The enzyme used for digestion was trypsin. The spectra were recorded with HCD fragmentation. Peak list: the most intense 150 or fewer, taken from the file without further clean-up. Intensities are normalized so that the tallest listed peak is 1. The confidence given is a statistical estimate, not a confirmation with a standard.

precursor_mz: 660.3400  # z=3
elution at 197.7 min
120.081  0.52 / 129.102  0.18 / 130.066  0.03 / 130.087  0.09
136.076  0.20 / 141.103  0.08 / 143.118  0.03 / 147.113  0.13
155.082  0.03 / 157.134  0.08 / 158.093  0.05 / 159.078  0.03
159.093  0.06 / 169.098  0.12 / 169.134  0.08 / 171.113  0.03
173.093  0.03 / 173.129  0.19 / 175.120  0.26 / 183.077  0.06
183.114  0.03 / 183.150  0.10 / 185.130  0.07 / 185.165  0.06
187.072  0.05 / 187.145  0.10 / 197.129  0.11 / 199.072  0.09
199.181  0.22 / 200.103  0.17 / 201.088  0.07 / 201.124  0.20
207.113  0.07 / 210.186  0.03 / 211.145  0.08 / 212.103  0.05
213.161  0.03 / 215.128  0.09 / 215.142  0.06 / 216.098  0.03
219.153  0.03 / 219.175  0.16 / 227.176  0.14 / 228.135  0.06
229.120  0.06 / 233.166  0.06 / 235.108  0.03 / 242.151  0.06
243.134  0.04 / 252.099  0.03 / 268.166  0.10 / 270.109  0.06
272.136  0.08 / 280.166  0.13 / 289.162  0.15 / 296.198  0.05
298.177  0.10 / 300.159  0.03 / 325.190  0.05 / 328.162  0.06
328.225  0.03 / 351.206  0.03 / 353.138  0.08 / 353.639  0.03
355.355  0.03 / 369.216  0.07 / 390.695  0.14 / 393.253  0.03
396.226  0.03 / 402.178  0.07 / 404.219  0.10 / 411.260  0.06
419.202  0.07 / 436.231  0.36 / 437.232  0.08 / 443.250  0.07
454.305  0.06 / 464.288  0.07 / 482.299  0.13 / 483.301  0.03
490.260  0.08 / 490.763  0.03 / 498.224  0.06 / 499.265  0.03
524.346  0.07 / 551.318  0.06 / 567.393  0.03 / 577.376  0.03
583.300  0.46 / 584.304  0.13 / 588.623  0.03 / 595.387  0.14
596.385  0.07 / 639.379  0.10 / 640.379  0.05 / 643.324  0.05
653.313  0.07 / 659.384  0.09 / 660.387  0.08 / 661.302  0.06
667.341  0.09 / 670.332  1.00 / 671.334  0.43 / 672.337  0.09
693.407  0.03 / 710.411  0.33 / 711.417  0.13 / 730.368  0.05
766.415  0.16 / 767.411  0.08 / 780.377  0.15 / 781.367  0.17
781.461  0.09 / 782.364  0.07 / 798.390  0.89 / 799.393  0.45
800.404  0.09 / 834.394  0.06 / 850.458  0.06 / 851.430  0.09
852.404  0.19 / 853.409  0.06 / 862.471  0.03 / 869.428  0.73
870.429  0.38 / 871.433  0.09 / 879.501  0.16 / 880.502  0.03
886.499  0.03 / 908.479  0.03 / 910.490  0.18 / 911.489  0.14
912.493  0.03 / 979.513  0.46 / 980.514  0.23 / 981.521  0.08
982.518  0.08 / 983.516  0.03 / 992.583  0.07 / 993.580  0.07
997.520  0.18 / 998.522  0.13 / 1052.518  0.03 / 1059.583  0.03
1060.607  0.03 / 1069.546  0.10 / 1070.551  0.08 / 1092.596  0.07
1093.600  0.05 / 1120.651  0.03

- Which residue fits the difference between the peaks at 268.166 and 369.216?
  Peak-to-peak difference 101.050; matches threonine (T), residue mass 101.048.

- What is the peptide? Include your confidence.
  APVTLLDAQ(+0.98)SLAQSFFNR (0.90)

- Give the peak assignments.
  670.33 y5+ | 798.39 y6+ | 869.43 y7+ | 120.08 imm F | 979.51 b10-H2O+ | 583.30 y4+ | 799.39 y6+ 13C | 671.33 y5+ 13C | 870.43 y7+ 13C | 436.23 y3+ | 710.41 b7+ | 175.12 y1+ | 980.51 b10-H2O+ 13C | 199.18 internal LL-CO | 201.12 internal VT | 852.40 y7-NH3+ | 173.13 internal VT-CO | 910.49 b9+ | 997.52 b10+ | 781.37 y6-NH3+ | 200.10 internal AQ | 289.16 y2+ | 780.38 y6-H2O+ | 227.18 internal LL | 595.39 b6+ | 911.49 b9+ 13C | 390.70 y6-H2O++ | 998.52 b10+ 13C | 711.42 b7+ 13C | 584.30 y4+ 13C | 280.17 internal PVT-H2O | 482.30 b5+ | 169.10 b2+ | 197.13 internal PV | 1069.55 y9+ | 187.15 internal TL-CO | 298.18 internal PVT | 268.17 b3+ | 871.43 y7+ 13C2 | 800.40 y6+ 13C2 | 672.34 y5+ 13C2 | 982.52 y8+ | 169.13 internal PV-CO | 272.14 y2-NH3+ | 437.23 y3+ 13C | 981.52 b10-H2O+ 13C2 | 141.10 a2+ | 157.13 internal LA-CO | 1070.55 y9+ 13C | 464.29 b5-H2O+ | 207.11 internal SF-CO | 524.35 internal PVTLL | 369.22 b4+ | 782.36 y6-NH3+ 13C | 596.39 b6+ 13C | 185.13 internal LA | 1092.60 b11-H2O+ | 443.25 internal TLLD | 419.20 y3-NH3+ | 201.09 internal AQ(+0.98) | 229.12 internal LD | 215.14 internal TL | 411.26 internal PVTL | 853.41 y7-NH3+ 13C | 454.31 a5+ | 1093.60 b11-H2O+ 13C | 187.07 internal DA | 158.09 y1-NH3+ | 1052.52 y9-NH3+ | 351.21 b4-H2O+ | 577.38 b6-H2O+ | 173.09 internal AQ(+0.98)-CO | 983.52 y8+ 13C | 483.30 b5+ 13C | 216.10 internal QS | 328.23 internal TLL | 159.08 internal DA-CO | 183.11 internal VT-H2O | 912.49 b9+ 13C2 | 235.11 internal SF

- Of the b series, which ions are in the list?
  b2, b3, b4, b5, b6, b7, b9 and b10.

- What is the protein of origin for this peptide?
  Protein phosphatase 1F (PPM1F, P49593), residues 115 to 132.